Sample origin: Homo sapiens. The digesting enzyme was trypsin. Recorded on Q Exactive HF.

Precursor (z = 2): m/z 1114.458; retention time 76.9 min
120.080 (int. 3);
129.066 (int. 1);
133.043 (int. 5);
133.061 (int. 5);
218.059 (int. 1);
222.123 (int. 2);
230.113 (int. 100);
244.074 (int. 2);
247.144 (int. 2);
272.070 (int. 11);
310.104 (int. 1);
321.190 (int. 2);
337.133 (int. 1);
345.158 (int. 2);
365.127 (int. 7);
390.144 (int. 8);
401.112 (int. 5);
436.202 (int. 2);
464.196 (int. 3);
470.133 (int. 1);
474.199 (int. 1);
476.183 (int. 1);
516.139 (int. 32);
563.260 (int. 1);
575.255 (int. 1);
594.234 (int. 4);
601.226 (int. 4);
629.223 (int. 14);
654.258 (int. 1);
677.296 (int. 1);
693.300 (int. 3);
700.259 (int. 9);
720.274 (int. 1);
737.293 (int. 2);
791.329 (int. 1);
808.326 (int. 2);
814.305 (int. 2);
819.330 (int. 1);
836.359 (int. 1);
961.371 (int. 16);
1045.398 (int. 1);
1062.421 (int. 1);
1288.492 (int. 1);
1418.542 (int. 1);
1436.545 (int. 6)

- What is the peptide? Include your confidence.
  (pyro)-QC(cam)EDLANFTENMVVFGC(cam)PN
Confidence in the match: almost certain, 99%

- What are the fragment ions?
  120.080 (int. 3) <imm F>;
129.066 (int. 1) <unassigned>;
133.043 (int. 5) <imm C(cam)>;
133.061 (int. 5) <y1>;
218.059 (int. 1) <internal GC(cam)>;
222.123 (int. 2) <unassigned>;
230.113 (int. 100) <y2>;
244.074 (int. 2) <a2>;
247.144 (int. 2) <internal VF>;
272.070 (int. 11) <b2>;
310.104 (int. 1) <unassigned>;
321.190 (int. 2) <unassigned>;
337.133 (int. 1) <unassigned>;
345.158 (int. 2) <internal NMV>;
365.127 (int. 7) <internal FGC(cam)>;
390.144 (int. 8) <y3>;
401.112 (int. 5) <b3>;
436.202 (int. 2) <unassigned>;
464.196 (int. 3) <internal VFGC(cam)>;
470.133 (int. 1) <unassigned>;
474.199 (int. 1) <internal ENMV>;
476.183 (int. 1) <internal TENM>;
516.139 (int. 32) <b4>;
563.260 (int. 1) <unassigned>;
575.255 (int. 1) <unassigned>;
594.234 (int. 4) <y5>;
601.226 (int. 4) <a5>;
629.223 (int. 14) <b5>;
654.258 (int. 1) <unassigned>;
677.296 (int. 1) <unassigned>;
693.300 (int. 3) <y6>;
700.259 (int. 9) <b6>;
720.274 (int. 1) <unassigned>;
737.293 (int. 2) <unassigned>;
791.329 (int. 1) <unassigned>;
808.326 (int. 2) <unassigned>;
814.305 (int. 2) <b7>;
819.330 (int. 1) <unassigned>;
836.359 (int. 1) <unassigned>;
961.371 (int. 16) <b8>;
1045.398 (int. 1) <b9-NH3>;
1062.421 (int. 1) <b9>;
1288.492 (int. 1) <unassigned>;
1418.542 (int. 1) <b12-H2O>;
1436.545 (int. 6) <b12>

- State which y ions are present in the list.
  y1, y2, y3, y5 and y6.

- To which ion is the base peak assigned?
  The annotation at m/z 230.113 is y2, which stands for the last 2 residues (PN), charge 1+.